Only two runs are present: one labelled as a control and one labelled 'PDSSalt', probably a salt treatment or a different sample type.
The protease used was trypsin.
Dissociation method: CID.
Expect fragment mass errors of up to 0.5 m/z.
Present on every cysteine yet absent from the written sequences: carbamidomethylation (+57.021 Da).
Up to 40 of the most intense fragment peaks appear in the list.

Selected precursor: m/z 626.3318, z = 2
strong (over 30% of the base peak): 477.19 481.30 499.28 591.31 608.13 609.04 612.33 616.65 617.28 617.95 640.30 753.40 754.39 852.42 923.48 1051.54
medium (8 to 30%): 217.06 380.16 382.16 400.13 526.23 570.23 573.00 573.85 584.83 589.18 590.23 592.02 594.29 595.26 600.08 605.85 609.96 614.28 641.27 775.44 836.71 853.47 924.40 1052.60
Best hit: SLGAAVIYNTDK
How sure: 99%
Mods: none
Calculated monoisotopic mass: 1250.6507 Da
Precursor error: -1.3 ppm
Explained intensity: 61%
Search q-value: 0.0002
Precursor neutral mass: 1250.649 Da
Order not fixed by the main ion series: S1-L2, G3-A4, N9-K12
Ion assignments:
753.40 y6
852.42 y7
640.30 y5
617.28 prec-H2O^2+
1051.54 y10
612.33 b7
923.48 y8
754.39 y6 13C
499.28 b6
477.19 y4
481.30 b6-H2O
1052.60 y10 13C
594.29 b7-H2O
382.16 b5-H2O
775.44 b8
853.47 y7 13C
573.85 y11-H2O^2+
400.13 b5
641.27 y5 13C
526.23 y10^2+
924.40 y8 13C